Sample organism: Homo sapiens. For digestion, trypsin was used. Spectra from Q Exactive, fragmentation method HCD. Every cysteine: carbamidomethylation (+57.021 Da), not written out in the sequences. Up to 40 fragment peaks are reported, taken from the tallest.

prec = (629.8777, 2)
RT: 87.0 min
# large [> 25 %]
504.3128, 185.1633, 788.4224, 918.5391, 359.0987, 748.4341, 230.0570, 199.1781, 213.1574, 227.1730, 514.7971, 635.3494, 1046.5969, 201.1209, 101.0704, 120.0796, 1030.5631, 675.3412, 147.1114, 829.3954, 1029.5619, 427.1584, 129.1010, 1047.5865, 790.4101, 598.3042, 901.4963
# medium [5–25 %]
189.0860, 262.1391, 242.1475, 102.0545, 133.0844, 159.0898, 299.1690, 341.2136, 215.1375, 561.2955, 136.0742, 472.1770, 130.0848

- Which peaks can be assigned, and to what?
  immonium Q (101.0704), immonium F (120.0796), y1-H2O (129.1010), y1-NH3 (130.0848), y1 (147.1114), a2 (185.1633), b2 (213.1574), internal LQG (299.1690), b3 (341.2136), y4 (504.3128), y5 (635.3494), y6 (748.4341), y8 (918.5391), y9-NH3 (1029.5619), y9-NH3 13C (1030.5631), y9 (1046.5969)

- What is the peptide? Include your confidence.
  VLQGLLMPLFK
Confidence: very strong, 99%
Competing matches: none close